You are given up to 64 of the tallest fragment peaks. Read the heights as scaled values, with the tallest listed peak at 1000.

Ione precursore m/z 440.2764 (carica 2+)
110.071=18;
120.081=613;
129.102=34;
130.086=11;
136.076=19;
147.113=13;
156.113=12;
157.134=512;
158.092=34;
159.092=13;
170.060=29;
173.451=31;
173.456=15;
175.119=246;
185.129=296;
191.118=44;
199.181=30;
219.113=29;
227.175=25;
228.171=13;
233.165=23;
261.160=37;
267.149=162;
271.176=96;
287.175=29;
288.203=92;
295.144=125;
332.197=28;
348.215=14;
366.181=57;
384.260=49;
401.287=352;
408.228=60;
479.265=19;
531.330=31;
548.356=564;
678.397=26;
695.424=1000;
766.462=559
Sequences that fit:
  LAFFLIR - 70%
  LAFFLLR - 30%
The sequence fits with Ile and with Leu.
Ion assignments for the first candidate: 120.081 (imm F), 157.134 (a2), 158.092 (y1-NH3), 175.119 (y1), 185.129 (b2), 191.118 (internal AF-CO), 199.181 (internal LI-CO), 219.113 (internal AF), 227.175 (internal LI), 233.165 (internal FL-CO), 261.160 (internal FL), 267.149 (internal FF-CO), 271.176 (y2-NH3), 288.203 (y2), 295.144 (internal FF), 332.197 (b3), 348.215 (y5++), 366.181 (internal AFF), 384.260 (y3-NH3), 401.287 (y3), 408.228 (internal FFL), 479.265 (b4), 531.330 (y4-NH3), 548.356 (y4), 678.397 (y5-NH3), 695.424 (y5), 766.462 (y6)

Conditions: Organisms in this study: Sulfurospirillum multivorans and Sulfurospirillum cavolei NBRC 109482. The sample: material: cells; extract: crude extract, short SDS gel cleanup. Enzyme used for proteolysis: trypsin. MS2 spectra: HCD, acquired on Orbitrap Fusion.